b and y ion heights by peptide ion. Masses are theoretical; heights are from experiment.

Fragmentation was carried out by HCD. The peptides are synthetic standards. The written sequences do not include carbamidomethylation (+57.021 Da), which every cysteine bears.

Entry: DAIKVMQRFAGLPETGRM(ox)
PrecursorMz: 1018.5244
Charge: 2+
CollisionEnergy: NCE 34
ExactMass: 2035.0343
productMz: [166.053, 187.071, 300.155, 428.250, 480.223, 527.319, 658.359, 706.319, 829.440, 925.492, 936.001, 942.519, 947.461, 961.011, 1089.587, 1160.625, 1330.730]
height: [141, 141, 242, 122, 383, 430, 123, 148, 99, 91, 999, 292, 91, 719, 112, 114, 364]
ann: ["y1", "b2", "b3", "b4", "y4", "b5", "b6", "y6", "b15^2", "y16^2", "b17^2", "b8", "y9", "y17^2", "b9", "b10", "b12"]

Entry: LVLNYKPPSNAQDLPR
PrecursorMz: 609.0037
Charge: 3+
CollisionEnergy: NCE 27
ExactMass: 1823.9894
productMz: [175.119, 213.160, 272.172, 314.674, 326.244, 350.193, 385.256, 407.214, 440.287, 499.257, 500.283, 547.783, 599.335, 611.831, 628.341, 693.362, 699.378, 731.445, 750.384, 806.926, 813.421, 856.460, 900.453, 997.506, 1012.583, 1094.559, 1126.625, 1222.654, 1385.717]
height: [9, 633, 46, 13, 54, 15, 111, 13, 19, 12, 106, 497, 7, 222, 117, 163, 51, 5, 384, 999, 36, 75, 21, 61, 4, 649, 3, 13, 4]
ann: ["y1", "b2", "y2", "y5^2", "b3", "y6^2", "y3", "y7^2", "b4", "y9^2", "y4", "y10^2", "b11^2", "y11^2", "y5", "y12^2", "y6", "b6", "y13^2", "y14^2", "y7", "y15^2", "y8", "y9", "b9", "y10", "b10", "y11", "y12"]

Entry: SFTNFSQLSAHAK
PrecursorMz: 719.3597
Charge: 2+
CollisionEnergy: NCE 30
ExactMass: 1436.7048
productMz: [147.113, 218.150, 235.108, 336.155, 355.209, 426.246, 450.198, 494.764, 513.278, 551.786, 597.267, 602.309, 626.362, 754.421, 841.453, 988.521, 1102.564, 1203.612]
height: [86, 168, 445, 143, 251, 150, 96, 29, 373, 105, 124, 179, 323, 187, 999, 607, 402, 346]
ann: ["y1", "y2", "b2", "b3", "y3", "y4", "b4", "y9^2", "y5", "y10^2", "b5", "y11^2", "y6", "y7", "y8", "y9", "y10", "y11"]

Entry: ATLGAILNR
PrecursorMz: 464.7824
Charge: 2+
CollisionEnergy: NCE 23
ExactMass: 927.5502
productMz: [173.092, 175.119, 286.176, 289.162, 293.687, 322.198, 343.198, 378.740, 402.246, 414.235, 429.264, 515.330, 527.319, 586.367, 640.403, 643.389, 754.446, 756.473, 857.520]
height: [540, 40, 19, 162, 20, 7, 141, 999, 423, 141, 135, 332, 53, 198, 12, 786, 2, 372, 9]
ann: ["b2", "y1", "b3", "y2", "y5^2", "y6^2", "b4", "y7^2", "y3", "b5", "y8^2", "y4", "b6", "y5", "b7", "y6", "b8", "y7", "y8"]

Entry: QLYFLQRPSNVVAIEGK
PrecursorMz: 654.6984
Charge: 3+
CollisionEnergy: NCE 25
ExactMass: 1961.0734
productMz: [147.113, 204.134, 242.150, 259.153, 308.687, 333.177, 358.221, 405.213, 446.261, 475.266, 517.298, 552.282, 585.336, 616.366, 624.330, 649.365, 665.366, 673.864, 705.907, 715.435, 723.399, 758.917, 779.441, 793.424, 815.459, 829.478, 860.973, 908.491, 916.510, 917.515, 1013.563, 1169.664, 1516.827]
height: [8, 58, 82, 1, 6, 26, 1, 31, 16, 1, 42, 7, 106, 49, 2, 999, 28, 3, 300, 5, 4, 4, 226, 1, 2, 5, 313, 2, 3, 23, 19, 1, 1]
ann: ["y1", "y2", "b2", "y5^2", "y6^2", "y3", "y7^2", "b3", "y4", "b7^2", "y5", "b4", "y11^2", "y6", "b10^2", "y12^2", "b5", "b11^2", "y13^2", "y7", "b12^2", "b13^2", "y14^2", "b6", "b14^2", "y8", "y15^2", "b16^2", "y9", "y16^2", "y10", "y11", "b13"]

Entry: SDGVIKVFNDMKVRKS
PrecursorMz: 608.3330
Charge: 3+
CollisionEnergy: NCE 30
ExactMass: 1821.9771
productMz: [106.050, 203.066, 234.145, 260.088, 309.208, 359.156, 374.729, 390.246, 432.242, 472.240, 489.314, 562.798, 612.332, 617.409, 676.379, 699.404, 717.376, 732.921, 748.450, 782.456, 810.966, 846.472, 863.477, 868.480, 960.515, 977.520, 1075.542, 1124.588, 1223.656]
height: [28, 249, 42, 437, 91, 328, 678, 80, 60, 100, 254, 153, 367, 251, 766, 103, 60, 999, 83, 68, 438, 33, 65, 63, 56, 62, 187, 92, 56]
ann: ["y1", "b2", "y2", "b3", "y5^2", "b4", "y6^2", "y3", "y7^2", "b5", "y4", "y9^2", "y10^2", "y5", "y11^2", "b7", "b13^2", "y12^2", "y6", "y13^2", "y14^2", "b8", "y7", "y15^2", "b9", "y8", "b10", "y9", "y10"]

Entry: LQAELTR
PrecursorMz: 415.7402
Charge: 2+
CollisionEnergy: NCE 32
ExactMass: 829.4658
productMz: [175.119, 242.150, 276.167, 313.187, 359.198, 389.251, 442.230, 518.293, 589.330, 717.389]
height: [132, 166, 82, 18, 2, 156, 3, 147, 999, 192]
ann: ["y1", "b2", "y2", "b3", "y6^2", "y3", "b4", "y4", "y5", "y6"]

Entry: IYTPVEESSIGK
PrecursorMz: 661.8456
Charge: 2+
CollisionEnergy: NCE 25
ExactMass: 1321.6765
productMz: [147.113, 204.134, 277.155, 317.218, 378.202, 404.250, 424.722, 473.248, 475.255, 491.282, 523.772, 574.324, 605.304, 620.325, 703.366, 749.368, 832.409, 848.436, 919.441, 945.489, 1006.473, 1046.536, 1119.557, 1209.600]
height: [39, 75, 941, 16, 558, 19, 18, 612, 3, 48, 774, 6, 13, 57, 3, 125, 3, 88, 2, 999, 2, 493, 2, 63]
ann: ["y1", "y2", "b2", "y3", "b3", "y4", "y8^2", "y9^2", "b4", "y5", "y10^2", "b5", "y11^2", "y6", "b6", "y7", "b7", "y8", "b8", "y9", "b9", "y10", "b10", "y11"]

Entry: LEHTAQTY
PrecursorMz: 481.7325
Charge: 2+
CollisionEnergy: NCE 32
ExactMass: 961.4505
productMz: [182.081, 243.134, 276.642, 283.129, 340.672, 380.193, 391.196, 411.187, 481.241, 552.278, 680.336, 720.331, 781.384]
height: [999, 64, 16, 576, 60, 261, 34, 14, 331, 290, 399, 32, 102]
ann: ["y1", "b2", "b5^2", "y2", "b6^2", "b3", "b7^2", "y3", "b4", "b5", "b6", "y6", "b7"]

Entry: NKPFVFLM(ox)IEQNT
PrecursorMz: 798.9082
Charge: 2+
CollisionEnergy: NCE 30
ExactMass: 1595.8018
productMz: [120.066, 234.108, 243.145, 340.198, 362.167, 367.205, 423.747, 487.266, 497.265, 553.807, 586.335, 618.328, 682.358, 733.403, 739.379, 846.487, 993.523, 1106.607, 1235.649, 1354.671, 1363.708]
height: [188, 656, 768, 33, 424, 33, 124, 187, 415, 76, 851, 110, 113, 419, 40, 466, 999, 420, 612, 116, 253]
ann: ["y1", "y2", "b2", "b3", "y3", "b6^2", "b7^2", "b4", "b8^2", "b9^2", "b5", "b10^2", "b11^2", "b6", "b12^2", "b7", "b8", "b9", "b10", "y11", "b11"]

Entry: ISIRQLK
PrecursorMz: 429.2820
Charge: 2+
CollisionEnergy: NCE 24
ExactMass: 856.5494
productMz: [147.113, 201.123, 260.197, 299.687, 329.224, 356.229, 372.740, 388.255, 470.309, 544.357, 598.367, 657.441, 711.451, 744.473]
height: [455, 241, 88, 90, 168, 23, 857, 31, 72, 165, 315, 463, 824, 999]
ann: ["y1", "b2", "y2", "b5^2", "y5^2", "b6^2", "y6^2", "y3", "b4", "y4", "b5", "y5", "b6", "y6"]

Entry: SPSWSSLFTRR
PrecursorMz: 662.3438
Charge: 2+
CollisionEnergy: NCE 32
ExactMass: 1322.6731
productMz: [175.119, 185.092, 272.124, 390.230, 432.268, 458.203, 526.785, 545.235, 570.301, 579.336, 618.828, 745.352, 779.452, 866.484, 1052.564, 1139.596, 1149.569]
height: [999, 458, 273, 54, 79, 88, 180, 121, 326, 112, 492, 70, 106, 270, 133, 74, 297]
ann: ["y1", "b2", "b3", "y6^2", "y3", "b4", "y8^2", "b5", "y9^2", "y4", "y10^2", "b7", "y6", "y7", "y8", "y9", "b10"]

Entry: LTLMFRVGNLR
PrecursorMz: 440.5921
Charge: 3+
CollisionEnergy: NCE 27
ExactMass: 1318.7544
productMz: [175.119, 215.139, 288.203, 328.223, 431.254, 431.256, 459.264, 459.267, 496.777, 553.319, 558.336, 603.842]
height: [34, 95, 6, 43, 97, 97, 15, 15, 249, 999, 17, 739]
ann: ["y1", "b2", "y2", "b3", "b7^2", "y7^2", "b4", "y4", "y8^2", "y9^2", "y5", "y10^2"]

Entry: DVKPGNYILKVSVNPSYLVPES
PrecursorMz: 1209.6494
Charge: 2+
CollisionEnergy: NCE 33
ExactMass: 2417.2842
productMz: [215.103, 235.092, 332.145, 343.198, 431.214, 440.250, 611.315, 707.409, 764.430, 774.378, 812.956, 856.473, 887.462, 891.446, 938.004, 994.546, 1000.546, 1044.080, 1128.641, 1227.710, 1314.742, 1413.810, 1527.853]
height: [37, 44, 999, 66, 149, 21, 26, 21, 82, 66, 26, 49, 142, 25, 181, 258, 154, 171, 106, 91, 38, 40, 69]
ann: ["b2", "y2", "y3", "b3", "y4", "b4", "b6", "b13^2", "b14^2", "b7", "b15^2", "b16^2", "b8", "y8", "b17^2", "b18^2", "b9", "b19^2", "b10", "b11", "b12", "b13", "b14"]